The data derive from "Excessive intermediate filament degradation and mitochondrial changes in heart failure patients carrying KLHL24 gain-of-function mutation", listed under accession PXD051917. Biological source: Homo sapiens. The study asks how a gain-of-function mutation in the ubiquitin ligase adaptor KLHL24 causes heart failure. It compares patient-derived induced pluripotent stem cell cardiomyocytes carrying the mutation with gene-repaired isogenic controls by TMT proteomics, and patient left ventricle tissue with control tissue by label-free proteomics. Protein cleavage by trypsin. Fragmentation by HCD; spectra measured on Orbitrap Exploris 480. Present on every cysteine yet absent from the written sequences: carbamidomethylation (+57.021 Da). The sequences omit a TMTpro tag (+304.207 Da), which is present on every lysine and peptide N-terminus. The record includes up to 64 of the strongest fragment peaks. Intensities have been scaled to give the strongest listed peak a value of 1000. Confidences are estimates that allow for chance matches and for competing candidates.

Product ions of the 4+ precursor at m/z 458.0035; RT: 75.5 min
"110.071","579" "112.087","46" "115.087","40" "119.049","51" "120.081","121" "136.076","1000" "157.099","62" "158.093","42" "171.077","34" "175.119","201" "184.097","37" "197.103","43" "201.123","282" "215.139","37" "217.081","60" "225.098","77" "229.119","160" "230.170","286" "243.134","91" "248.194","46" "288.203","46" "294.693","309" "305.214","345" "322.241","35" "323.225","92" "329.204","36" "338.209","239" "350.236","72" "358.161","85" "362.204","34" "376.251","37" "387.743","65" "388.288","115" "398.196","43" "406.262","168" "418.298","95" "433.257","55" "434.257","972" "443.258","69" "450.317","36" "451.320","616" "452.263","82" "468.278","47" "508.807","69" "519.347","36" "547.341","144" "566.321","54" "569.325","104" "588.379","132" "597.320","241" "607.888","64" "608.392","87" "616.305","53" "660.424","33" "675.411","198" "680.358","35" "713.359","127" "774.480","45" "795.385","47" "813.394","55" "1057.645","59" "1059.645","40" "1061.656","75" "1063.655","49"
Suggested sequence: EYTDLEVSHK, probability 99%
Molecular formula: C69[13C]14H131N15[15N]4O26
Calculated mass: 1827.9864 Da
Mass error: -0.8 ppm
Share of listed intensity explained: 72%
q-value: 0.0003
From protein: Reticulon-4 (RTN4, Q9NQC3)
Precursor neutral mass: 1827.985 Da
Order not shown by the fragments: none
Identified fragments: 110.071 [immonium H] | 136.076 [immonium Y] | 197.103 [int(SH-CO)] | 201.123 [int(DL-CO)] | 215.139 [int(LE-CO)] | 217.081 [int(TD)] | 225.098 [int(SH)] | 229.119 [int(DL)] | 243.134 [int(LE)] | 294.693 [y2++] | 305.214 [intact tag] | 329.204 [y3-H2O++] | 338.209 [y3++] | 358.161 [int(DLE)] | 387.743 [y4++] | 406.262 [a1+] | 434.257 [b1+] | 443.258 [y5-H2O++] | 451.320 [y1+] | 452.263 [y5++] | 508.807 [y6++] | 566.321 [y7++] | 569.325 [a2+] | 588.379 [y2+] | 597.320 [b2+] | 675.411 [y3+] | 680.358 [b3-H2O+] | 774.480 [y4+] | 795.385 [b4-H2O+] | 813.394 [b4+]